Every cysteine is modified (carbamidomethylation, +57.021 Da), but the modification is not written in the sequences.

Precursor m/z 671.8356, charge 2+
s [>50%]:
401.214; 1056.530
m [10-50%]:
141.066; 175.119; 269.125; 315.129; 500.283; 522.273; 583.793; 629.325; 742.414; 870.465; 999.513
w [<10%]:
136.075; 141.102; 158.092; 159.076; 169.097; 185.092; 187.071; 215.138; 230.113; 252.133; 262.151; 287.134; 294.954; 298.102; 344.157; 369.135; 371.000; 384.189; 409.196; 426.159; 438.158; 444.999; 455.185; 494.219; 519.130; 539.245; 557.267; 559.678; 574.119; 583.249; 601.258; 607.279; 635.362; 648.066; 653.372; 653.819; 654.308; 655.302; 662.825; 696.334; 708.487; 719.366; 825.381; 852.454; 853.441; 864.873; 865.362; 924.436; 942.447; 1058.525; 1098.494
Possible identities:
  GTQGEQLEVPER, 99%
Mods: none | Formula: C55H91N17O22 | Theoretical neutral mass: 1341.6525 Da | Explained intensity: 81% | Cleavages seen: 9 of 11 | Source protein: SPRY domain-containing SOCS box protein 2 (SPSB2, Q99619) | Species: Homo sapiens | Measured neutral mass: 1341.657 Da | Residues whose order the peaks leave open: G1-T2, P10-E11
Fragment ions: y1 175.119, y3 401.214, y4 500.283, y5 629.325, y6 742.414, y7 870.465, y8 999.513, y9 1056.530, b2 159.076, b3 287.134, b4 344.157, b6 601.258, b9 942.447, y1-NH3 158.092, y3-NH3 384.189, y7-H2O 852.454, y7-NH3 853.441, y10-H2O++ 583.793, b2-H2O 141.066, b3-H2O 269.125, b5-H2O 455.185, b6-H2O 583.249, b7-H2O 696.334, b8-H2O 825.381, b9-H2O 924.436, precursor-H2O++ 662.825, internal GE 187.071, internal TQ 230.113, internal QGE 315.129

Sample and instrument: Organism(s): Homo sapiens. The peptide ions were fragmented by HCD.